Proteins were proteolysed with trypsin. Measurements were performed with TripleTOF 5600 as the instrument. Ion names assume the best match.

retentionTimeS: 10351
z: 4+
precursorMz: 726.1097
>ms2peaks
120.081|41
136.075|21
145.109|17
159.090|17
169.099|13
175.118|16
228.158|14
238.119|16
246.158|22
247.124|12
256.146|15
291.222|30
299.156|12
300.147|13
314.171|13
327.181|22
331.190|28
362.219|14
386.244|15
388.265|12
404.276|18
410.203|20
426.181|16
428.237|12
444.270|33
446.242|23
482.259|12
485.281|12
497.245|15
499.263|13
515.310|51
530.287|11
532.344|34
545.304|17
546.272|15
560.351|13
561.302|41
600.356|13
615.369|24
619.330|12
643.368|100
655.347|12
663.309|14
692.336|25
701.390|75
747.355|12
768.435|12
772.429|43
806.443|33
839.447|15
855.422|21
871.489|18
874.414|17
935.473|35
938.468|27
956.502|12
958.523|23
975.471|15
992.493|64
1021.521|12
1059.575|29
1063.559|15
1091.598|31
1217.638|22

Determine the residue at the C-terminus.
Arginine, symbol R.

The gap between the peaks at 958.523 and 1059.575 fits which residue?
The step is 101.052; threonine (T) has residue mass 101.048 and matches it.

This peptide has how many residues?
The peptide has 26 residues.

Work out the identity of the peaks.
120.08 (immonium F), 136.08 (immonium Y), 145.11 (cleaved tag), 159.09 (immonium W), 175.12 (y1), 246.16 (y2), 314.17 (y6-NH3^2+), 331.19 (b1), 444.27 (b2), 446.24 (y4), 515.31 (b3), 530.29 (y11^2+), 545.30 (y5), 615.37 (a4), 643.37 (b4), 701.39 (y7), 772.43 (y8), 806.44 (b5), 871.49 (y9), 935.47 (b6), 958.52 (y10), 975.47 (b7-NH3), 992.49 (b7), 1059.58 (y11), 1217.64 (y13)

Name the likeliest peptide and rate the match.
(itraq4)-WLAQYEGVFC(mmts)EPASATSVAGVVAEAR
Est. probability: 99%
Other possibilities: -

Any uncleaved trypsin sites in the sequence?
None.